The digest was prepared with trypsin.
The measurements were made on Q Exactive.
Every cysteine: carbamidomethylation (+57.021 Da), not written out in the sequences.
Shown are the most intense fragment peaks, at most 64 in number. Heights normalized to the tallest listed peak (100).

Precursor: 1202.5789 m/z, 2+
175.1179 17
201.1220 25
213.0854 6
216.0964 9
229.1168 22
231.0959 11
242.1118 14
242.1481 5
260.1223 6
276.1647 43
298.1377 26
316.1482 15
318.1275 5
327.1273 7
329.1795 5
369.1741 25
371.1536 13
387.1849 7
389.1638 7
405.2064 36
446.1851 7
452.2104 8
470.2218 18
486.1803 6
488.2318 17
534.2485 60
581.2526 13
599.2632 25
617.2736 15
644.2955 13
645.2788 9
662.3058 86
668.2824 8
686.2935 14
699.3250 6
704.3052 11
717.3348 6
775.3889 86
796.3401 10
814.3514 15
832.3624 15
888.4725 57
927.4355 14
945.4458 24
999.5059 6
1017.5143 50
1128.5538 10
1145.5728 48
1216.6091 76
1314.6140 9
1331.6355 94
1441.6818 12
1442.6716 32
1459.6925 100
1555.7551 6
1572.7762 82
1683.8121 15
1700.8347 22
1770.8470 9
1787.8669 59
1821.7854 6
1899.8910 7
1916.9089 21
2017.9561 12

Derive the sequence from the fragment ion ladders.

Neutral precursor mass: 2403.143 Da, from m/z 1202.5789 at charge 2+.

The y series goes from the C-terminus, and its starting value is water plus a proton (19.018):
y1 175.1179: +156.1001 = R
y2 276.1647: +101.0468 = T
y3 405.2064: +129.0417 = E
y4 534.2485: +129.0421 = E
y5 662.3058: +128.0573 = Q
y6 775.3889: +113.0831 = L/I
y7 888.4725: +113.0836 = L/I
y8 1017.5143: +129.0418 = E
y9 1145.5728: +128.0585 = Q
y10 1216.6091: +71.0363 = A
y11 1331.6355: +115.0264 = D
y12 1459.6925: +128.0570 = Q
y13 1572.7762: +113.0837 = L/I
y14 1700.8347: +128.0585 = Q
y15 1787.8669: +87.0322 = S
y16 1916.9089: +129.0420 = E
y17 2017.9561: +101.0472 = T
Beyond the last y ion, up to the whole peptide (MH+): 386.19 = an unassigned stretch

For the b series, read from the N-terminus and start from a proton (1.007):
b2 229.1168: +228.1095 = a gap that could be D + L/I, or E + V, or M + P
b3 316.1482: +87.0314 = S
b4 387.1849: +71.0367 = A
b5 488.2318: +101.0469 = T
b6 617.2736: +129.0418 = E
b7 704.3052: +87.0316 = S
b8 832.3624: +128.0572 = Q
b9 945.4458: +113.0834 = L/I

Putting the steps together: [gap 228.1095]SATESQLQDAQELLQEETR. This is not a full sequence. Each L may be isoleucine.

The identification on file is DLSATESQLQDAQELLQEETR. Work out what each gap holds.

- DL: calculated 228.111, observed 228.1095
The peptide's calculated mass is 2403.140 Da.

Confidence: confident
Identified fragments:
y(12)+ 1459.6925
y(11)+ 1331.6355
y(5)+ 662.3058
y(6)+ 775.3889
y(13)+ 1572.7762
y(10)+ 1216.6091
y(4)+ 534.2485
y(15)+ 1787.8669
y(7)+ 888.4725
y(8)+ 1017.5143
y(9)+ 1145.5728
y(2)+ 276.1647
y(3)+ 405.2064
y(12)-NH3+ 1442.6716
b(3)-H2O+ 298.1377
b(4)-H2O+ 369.1741
b(6)-H2O+ 599.2632
a(2)+ 201.1220
b(9)+ 945.4458
y(14)+ 1700.8347
b(2)+ 229.1168
y(16)+ 1916.9089
b(5)-H2O+ 470.2218
b(5)+ 488.2318
y(1)+ 175.1179
b(8)+ 832.3624
b(3)+ 316.1482
b(8)-H2O+ 814.3514
y(14)-NH3+ 1683.8121
b(6)+ 617.2736
b(7)-H2O+ 686.2935
internal SAT-H2O 242.1118
b(9)-H2O+ 927.4355
y(5)-H2O+ 644.2955
y(17)+ 2017.9561
y(12)-H2O+ 1441.6818
internal TE 231.0959
b(7)+ 704.3052
y(9)-NH3+ 1128.5538
y(5)-NH3+ 645.2788
y(11)-NH3+ 1314.6140
y(15)-NH3+ 1770.8470
internal SQ 216.0964
internal SATE 389.1638
internal TESQ 446.1851
y(16)-NH3+ 1899.8910
b(4)+ 387.1849
internal SAT 260.1223
internal TE-H2O 213.0854
y(8)-H2O+ 999.5059
y(13)-NH3+ 1555.7551
internal QL 242.1481
internal SQL 329.1795
internal TES 318.1275